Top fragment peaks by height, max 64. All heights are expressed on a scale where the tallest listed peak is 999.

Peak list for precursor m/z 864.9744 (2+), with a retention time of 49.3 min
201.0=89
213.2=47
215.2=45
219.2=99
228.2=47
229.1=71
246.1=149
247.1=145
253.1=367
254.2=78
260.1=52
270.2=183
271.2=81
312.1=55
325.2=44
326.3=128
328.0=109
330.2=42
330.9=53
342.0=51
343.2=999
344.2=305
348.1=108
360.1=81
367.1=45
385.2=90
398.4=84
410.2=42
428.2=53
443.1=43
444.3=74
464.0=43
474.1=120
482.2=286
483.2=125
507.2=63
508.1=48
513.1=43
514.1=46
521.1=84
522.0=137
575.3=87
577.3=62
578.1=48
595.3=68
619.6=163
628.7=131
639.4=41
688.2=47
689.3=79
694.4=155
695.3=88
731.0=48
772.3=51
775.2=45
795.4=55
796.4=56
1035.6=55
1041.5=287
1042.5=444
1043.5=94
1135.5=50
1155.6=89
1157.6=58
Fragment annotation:
  246.1 y_2 +VK
  343.2 y_3 +P
  474.1 y_4 +M
  575.3 y_5 +T
  688.2 y_6 +I
  1035.6 y_9 +TMD
  270.2 b_2 +LR
  367.1 b_3 +P
  482.2 b_4 +D
  595.3 b_5 +L
  694.4 b_6 +V
  795.4 b_7 +T
  398.4 b_7 2+
  1041.5 b_9 +MD
  229.1 y_2-NH3
  325.2 y_3-H2O
  253.1 b_2-NH3
  577.3 b_5-H2O
  483.2 b_4 M+1
  695.3 b_6 M+1
Match: LRPDLVTMDITMPVK (prob. 0.99)
Monoisotopic mass: 1727.9314 Da
Precursor error: +1.6 ppm
Cleavages seen: 11 of 14
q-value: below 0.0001
Taxon: Bacillus subtilis
Precursor neutral mass: 1727.934 Da
Order not fixed by the main ion series: L1-R2, M8-D9, V14-K15

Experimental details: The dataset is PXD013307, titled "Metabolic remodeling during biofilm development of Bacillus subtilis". Origin (species): Bacillus subtilis subsp. subtilis NCIB 3610 = ATCC 6051 = DSM 10. enzyme=trypsin. Precursors were fragmented using HCD. Fragments were measured at unit resolution, so match them within 0.5 m/z.